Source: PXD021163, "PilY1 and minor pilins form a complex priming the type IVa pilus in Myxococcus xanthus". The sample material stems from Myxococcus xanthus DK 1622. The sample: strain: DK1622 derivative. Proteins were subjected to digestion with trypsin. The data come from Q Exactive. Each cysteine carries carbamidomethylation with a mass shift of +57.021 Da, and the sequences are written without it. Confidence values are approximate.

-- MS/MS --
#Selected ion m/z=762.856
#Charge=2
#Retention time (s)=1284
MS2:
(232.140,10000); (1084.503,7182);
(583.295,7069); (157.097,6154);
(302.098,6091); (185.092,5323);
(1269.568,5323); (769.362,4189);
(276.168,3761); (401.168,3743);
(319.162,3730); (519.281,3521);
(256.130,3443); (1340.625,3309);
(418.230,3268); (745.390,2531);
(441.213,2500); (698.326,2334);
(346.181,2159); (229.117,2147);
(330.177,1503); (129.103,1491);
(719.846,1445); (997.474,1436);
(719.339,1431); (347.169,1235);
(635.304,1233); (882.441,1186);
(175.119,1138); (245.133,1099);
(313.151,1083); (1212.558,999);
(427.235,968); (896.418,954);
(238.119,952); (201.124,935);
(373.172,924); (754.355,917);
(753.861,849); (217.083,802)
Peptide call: SPAGQSDIADHVDGR (0.99)
Elemental formula: C61H97N21O25
Monoisotopic mass: 1523.6964 Da
Cleavages seen: 13 of 14
Protein's organism: Myxococcus xanthus
Order taken from the database: H11-V12
Ions assigned: {"175.119": "y1", "232.140": "y2", "347.169": "y3", "583.295": "y5", "698.326": "y6", "769.362": "y7", "882.441": "y8", "997.474": "y9", "1084.503": "y10", "1212.558": "y11", "1269.568": "y12", "635.304": "y12²⁺", "1340.625": "y13", "719.339": "y14²⁺", "185.092": "b2", "256.130": "b3", "313.151": "b4", "441.213": "b5", "238.119": "b3-H2O", "157.097": "a2", "753.861": "prec-H2O²⁺", "754.355": "prec-NH3²⁺", "201.124": "internal-DI-CO", "229.117": "internal-DI", "719.846": "y14²⁺+i"}